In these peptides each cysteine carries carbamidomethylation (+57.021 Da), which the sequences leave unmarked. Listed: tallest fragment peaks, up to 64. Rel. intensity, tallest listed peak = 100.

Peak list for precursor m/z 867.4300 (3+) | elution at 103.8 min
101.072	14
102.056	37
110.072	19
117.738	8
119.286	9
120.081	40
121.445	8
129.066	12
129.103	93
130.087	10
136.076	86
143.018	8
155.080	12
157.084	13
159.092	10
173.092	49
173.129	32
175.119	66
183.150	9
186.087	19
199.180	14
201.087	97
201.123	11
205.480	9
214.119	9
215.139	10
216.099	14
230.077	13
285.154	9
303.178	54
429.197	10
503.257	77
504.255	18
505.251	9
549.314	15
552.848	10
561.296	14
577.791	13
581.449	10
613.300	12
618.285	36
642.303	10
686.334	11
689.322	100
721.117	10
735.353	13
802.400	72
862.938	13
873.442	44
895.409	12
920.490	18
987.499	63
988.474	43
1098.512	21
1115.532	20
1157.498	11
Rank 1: AEIDNVKKQCAN[Deamidated]LQNAIADAEQR 0.35; alternatively AEIDNVKKQ[Deamidated]CANLQNAIADAEQR 0.20; alternatively AEIDNVKKQCANLQN[Deamidated]AIADAEQR 0.15; alternatively AEIDN[Deamidated]VKKQCANLQNAIADAEQR 0.15
Localization is not certain.
Source protein: Keratin, type II cytoskeletal 5 (KRT5, P13647)
Residues: 398-420
Species: Homo sapiens
What each peak is, assuming the first:
  101.072 imm. Q
  102.056 imm. E
  173.092 a2
  175.119 y1
  186.087 internal-NA
  201.087 b2
  214.119 internal-NV
  230.077 internal-DN
  303.178 y2
  429.197 b4
  503.257 y4
  618.285 y5
  689.322 y6
  802.400 y7
  873.442 y8
  1098.512 y10-NH3

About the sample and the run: The specimen is from Homo sapiens. Sample details: material: peripheral blood mononuclear cells; treatment: untreated control; extract: cytoplasmic proteins; method: LC-MS/MS, Q Exactive. Proteolysis: trypsin. Ion dissociation was performed by HCD.